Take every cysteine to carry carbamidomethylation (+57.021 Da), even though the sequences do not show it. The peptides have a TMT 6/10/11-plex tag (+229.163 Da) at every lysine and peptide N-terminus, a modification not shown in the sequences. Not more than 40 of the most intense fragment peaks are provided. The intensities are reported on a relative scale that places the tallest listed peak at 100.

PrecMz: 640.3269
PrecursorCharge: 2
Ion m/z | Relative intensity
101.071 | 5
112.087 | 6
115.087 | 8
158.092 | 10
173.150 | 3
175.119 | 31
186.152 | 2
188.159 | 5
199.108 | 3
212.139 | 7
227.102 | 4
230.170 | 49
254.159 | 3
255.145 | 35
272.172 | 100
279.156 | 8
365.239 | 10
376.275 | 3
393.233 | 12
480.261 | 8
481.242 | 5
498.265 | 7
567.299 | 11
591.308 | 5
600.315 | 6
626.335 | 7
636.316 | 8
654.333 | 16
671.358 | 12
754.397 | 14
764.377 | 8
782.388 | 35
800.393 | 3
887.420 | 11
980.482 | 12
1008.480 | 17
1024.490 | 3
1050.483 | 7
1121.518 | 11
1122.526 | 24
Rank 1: YSSSQPEPR
Conf.: firm
Modified residues: only the fixed ones | Monoisotopic mass: 1278.6407 Da | Mass error: -1.1 ppm | Share of listed intensity explained: 81% | Cleavages seen: 7 of 8 | Species: Homo sapiens | Measured neutral mass: 1278.639 Da | Residues the ladder does not order: P6-E7
What each peak is: Q immonium (101.071); R-NH3 immonium (112.087); y1-NH3 (158.092); y1 (175.119); internal PE-CO (199.108); internal PE (227.102); whole tag (230.170); y2-H2O (254.159); y2-NH3 (255.145); y2 (272.172); a1 (365.239); b1 (393.233); b2 (480.261); y4-NH3 (481.242); y4 (498.265); b3 (567.299); y5 (626.335); b4-H2O (636.316); b4 (654.333); a5 (754.397); b5-H2O (764.377); b5 (782.388); y7 (800.393); y8 (887.420); a7 (980.482); b7 (1008.480)

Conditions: The origin of the sample is Homo sapiens. Experimental condition: material: lysate mix of HEK293, K-562, HepG2 cells and placenta; method: kinobeads pull-down, TMT labelled. Protein digestion was performed with trypsin.